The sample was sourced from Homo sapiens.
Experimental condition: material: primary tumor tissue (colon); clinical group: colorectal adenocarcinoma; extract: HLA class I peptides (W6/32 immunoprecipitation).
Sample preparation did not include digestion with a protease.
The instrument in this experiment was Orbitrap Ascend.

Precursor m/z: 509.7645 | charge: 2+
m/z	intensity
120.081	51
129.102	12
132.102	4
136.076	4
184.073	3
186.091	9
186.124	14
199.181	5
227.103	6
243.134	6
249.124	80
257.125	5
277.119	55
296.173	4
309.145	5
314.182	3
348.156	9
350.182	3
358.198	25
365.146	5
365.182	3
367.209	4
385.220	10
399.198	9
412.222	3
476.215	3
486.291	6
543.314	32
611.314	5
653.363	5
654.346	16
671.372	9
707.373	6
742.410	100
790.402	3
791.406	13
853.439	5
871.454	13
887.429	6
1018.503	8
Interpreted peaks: y7 742.410, a2 249.124, b2 277.119, F immonium 120.081, y5 543.314, y3 358.198, y6-NH3 654.346, internal GK 186.124, y8 871.454, internal AQGK 385.220, b3 348.156, y6 671.372, b8 887.429, internal PE 227.103, y2-H2O 243.134, y4 486.291, y6-H2O 653.363, y8-H2O 853.439, internal AQG 257.125, y1 132.102, b4 476.215, internal GKPE 412.222, internal QGK 314.182
Peptide: FEAQGKPEL (99%)
Calculated monoisotopic mass: 1017.5131 Da; Explained intensity: 82%; Source protein: p53 and DNA damage-regulated protein 1 (PDRG1, Q9NUG6); Residues: 103-111; Measured neutral mass: 1017.514 Da